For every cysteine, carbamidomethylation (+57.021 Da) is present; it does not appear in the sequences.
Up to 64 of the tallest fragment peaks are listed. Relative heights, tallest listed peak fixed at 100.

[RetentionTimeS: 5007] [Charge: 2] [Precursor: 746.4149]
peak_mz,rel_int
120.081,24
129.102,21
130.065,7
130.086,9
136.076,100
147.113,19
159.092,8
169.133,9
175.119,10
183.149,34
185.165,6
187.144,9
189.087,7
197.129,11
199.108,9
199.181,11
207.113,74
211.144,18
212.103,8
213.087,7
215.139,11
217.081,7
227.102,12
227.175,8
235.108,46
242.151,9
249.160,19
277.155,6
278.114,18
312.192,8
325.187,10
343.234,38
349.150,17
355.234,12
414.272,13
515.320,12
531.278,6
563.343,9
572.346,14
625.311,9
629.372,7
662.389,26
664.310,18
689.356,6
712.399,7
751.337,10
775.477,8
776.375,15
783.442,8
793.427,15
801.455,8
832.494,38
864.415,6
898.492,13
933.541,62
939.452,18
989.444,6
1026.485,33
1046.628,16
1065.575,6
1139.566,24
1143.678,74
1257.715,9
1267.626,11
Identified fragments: imm. Y 136.076, a(2) 207.113, y(11) 1143.678, y(9) 933.541, b(2) 235.108, y(8) 832.494, y(3) 343.234, PL-28 internal 183.149, y(6) 662.389, imm. F 120.081, y(1)-18 129.102, y(1) 147.113, PL internal 211.144, YN internal 278.114, b(3) 349.150, y(10) 1046.628, y(11)^2+ 572.346, y(4) 414.272, y(5) 515.320, LT internal 215.139, PV internal 197.129, NPL internal 325.187, LT-28 internal 187.144, y(11)-18^2+ 563.343, PV-28 internal 169.133, y(1)-17 130.086, y(12) 1257.715, y(7) 775.477, NP internal 212.103, PLT internal 312.192
First choice: AYNPLTGIFTAPVK
How sure: very high
Modified residues: none | Chemical formula: C71H110N16O19 | Mass error: +1.3 ppm | Intensity explained: 68% | Species: Dicentrarchus labrax | Neutral mass: 1490.815 Da | Order not shown by the fragments: A1-Y2, P12-V13

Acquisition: Organism of origin: Dicentrarchus labrax. The protein sample was treated with trypsin for digestion. Mass spectrometer: Orbitrap Exploris 480.